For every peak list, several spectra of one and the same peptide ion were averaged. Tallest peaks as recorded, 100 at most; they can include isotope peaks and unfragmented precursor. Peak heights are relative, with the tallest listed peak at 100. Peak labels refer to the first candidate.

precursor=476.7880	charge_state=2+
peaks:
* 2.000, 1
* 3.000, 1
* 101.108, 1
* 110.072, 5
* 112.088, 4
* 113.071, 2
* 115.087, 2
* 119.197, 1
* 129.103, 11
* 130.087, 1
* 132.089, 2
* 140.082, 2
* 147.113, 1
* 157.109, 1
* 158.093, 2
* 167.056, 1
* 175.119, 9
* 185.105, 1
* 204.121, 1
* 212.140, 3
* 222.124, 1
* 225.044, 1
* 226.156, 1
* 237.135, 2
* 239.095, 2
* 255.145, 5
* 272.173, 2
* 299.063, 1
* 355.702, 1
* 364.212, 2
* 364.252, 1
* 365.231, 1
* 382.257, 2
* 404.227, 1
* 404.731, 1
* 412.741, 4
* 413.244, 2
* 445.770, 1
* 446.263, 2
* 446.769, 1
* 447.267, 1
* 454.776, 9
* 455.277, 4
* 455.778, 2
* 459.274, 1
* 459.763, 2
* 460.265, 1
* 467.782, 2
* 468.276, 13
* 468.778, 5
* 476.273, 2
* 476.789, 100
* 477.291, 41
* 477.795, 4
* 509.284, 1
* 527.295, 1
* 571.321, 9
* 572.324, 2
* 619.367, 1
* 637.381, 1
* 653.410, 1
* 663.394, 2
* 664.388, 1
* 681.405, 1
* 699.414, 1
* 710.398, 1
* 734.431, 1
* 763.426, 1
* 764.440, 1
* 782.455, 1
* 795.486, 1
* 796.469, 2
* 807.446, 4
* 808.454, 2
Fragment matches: y1 175.119; y2 272.173; y5 571.321; y6++ 364.212; y7++ 412.741; b2 226.156; b3 382.257; b6 681.405; y1-H2O 157.109; y1-NH3 158.093; y2-NH3 255.145; y6-NH3 710.398; y6-NH3++ 355.702; y7-NH3 807.446; y7-NH3++ 404.227; b3-NH3 365.231; b6-H2O 663.394; a1 101.108; a6 653.410; prec-H2O++ 467.782; prec-NH3++ 468.276; prec++ 476.789; imm R-NH3 112.088; y7-NH3++ 13C 404.731; y7++ 13C 413.244; prec-NH3++ 13C 468.778; prec++ 13C 477.291; prec++ 13C2 477.795; y5 13C 572.324; b6-H2O 13C 664.388; y7-NH3 13C 808.454
Potential peptides:
* KPRPTTPR: almost certain
Molecular formula: C41H73N15O11 | Bond coverage: 5 of 7 | Protein match: RNA chaperone ProQ (proQ, P45577) | Position in protein: 140-147

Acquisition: Source species: Escherichia coli. Fragmentation used: HCD.